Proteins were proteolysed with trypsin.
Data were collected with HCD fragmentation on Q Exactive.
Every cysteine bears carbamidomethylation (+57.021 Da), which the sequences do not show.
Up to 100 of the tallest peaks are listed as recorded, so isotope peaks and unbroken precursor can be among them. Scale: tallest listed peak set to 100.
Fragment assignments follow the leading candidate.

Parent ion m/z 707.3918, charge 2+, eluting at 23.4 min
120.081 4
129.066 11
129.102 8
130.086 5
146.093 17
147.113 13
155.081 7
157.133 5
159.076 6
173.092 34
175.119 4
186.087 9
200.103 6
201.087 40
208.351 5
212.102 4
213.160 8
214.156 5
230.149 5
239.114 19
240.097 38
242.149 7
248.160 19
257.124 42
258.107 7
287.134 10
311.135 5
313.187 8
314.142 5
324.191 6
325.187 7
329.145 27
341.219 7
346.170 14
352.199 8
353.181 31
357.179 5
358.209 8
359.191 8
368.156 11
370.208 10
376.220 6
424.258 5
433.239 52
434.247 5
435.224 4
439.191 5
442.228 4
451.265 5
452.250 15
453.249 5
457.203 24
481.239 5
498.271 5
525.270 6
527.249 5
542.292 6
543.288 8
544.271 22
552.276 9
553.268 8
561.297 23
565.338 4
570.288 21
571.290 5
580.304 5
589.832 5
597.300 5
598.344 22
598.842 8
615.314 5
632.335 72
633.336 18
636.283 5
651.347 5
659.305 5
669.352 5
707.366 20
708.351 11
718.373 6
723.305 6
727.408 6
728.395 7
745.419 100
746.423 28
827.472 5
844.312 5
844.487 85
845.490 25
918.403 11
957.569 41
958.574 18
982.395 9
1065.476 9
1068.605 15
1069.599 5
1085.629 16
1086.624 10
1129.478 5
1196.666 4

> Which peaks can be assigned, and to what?
| m/z | ion |
|---|---|
| 745.419 | y7 |
| 844.487 | y8 |
| 632.335 | y6 |
| 433.239 | y4 |
| 257.124 | internal-QQ |
| 957.569 | y9 |
| 201.087 | b2 |
| 240.097 | internal-EQ-H2O |
| 173.092 | a2 |
| 746.423 | y7 M+1 |
| 329.145 | b3 |
| 845.490 | y8 M+1 |
| 457.203 | b4 |
| 561.297 | y5 |
| 598.344 | y11-H2O++ |
| 544.271 | y5-NH3 |
| 570.288 | b5 |
| 248.160 | y2 |
| 958.574 | y9 M+1 |
| 633.336 | y6 M+1 |
| 1085.629 | y10 |
| 1068.605 | y10-NH3 |
| 147.113 | y1 |
| 1086.624 | y10 M+1 |
| 287.134 | internal-GQT |
| 370.208 | internal-QQL |
| 552.276 | b5-H2O |
| 186.087 | internal-QG |
| 543.288 | y5-H2O |
| 359.191 | y3-NH3 |
| 598.842 | y11-H2O++ M+1 |
| 213.160 | internal-LV |
| 358.209 | y3-H2O |
| 129.102 | y1-H2O |
| 313.187 | internal-LAQ |
| 258.107 | internal-EQ |
| 242.149 | internal-QL |
| 728.395 | y7-NH3 |
| 341.219 | internal-QLV |
| 376.220 | y3 |
| 200.103 | internal-AQ |
| 542.292 | a5 |
| 727.408 | y7-H2O |
| 311.135 | b3-H2O |
| 434.247 | y4 M+1 |
| 651.347 | b6-H2O |
| 669.352 | b6 |
| 130.086 | y1-NH3 |
| 214.156 | internal-QL-CO |
| 571.290 | b5 M+1 |
| 230.149 | y2-H2O |
| 439.191 | b4-H2O |
| 615.314 | y6-NH3 |
| 1196.666 | y11-NH3 |

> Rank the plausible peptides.
1. AEQQLVLAQGQTK [0.99]

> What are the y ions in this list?
y1, y2, y3, y4, y5, y6, y7, y8, y9 and y10.

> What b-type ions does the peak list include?
b2, b3, b4, b5 and b6.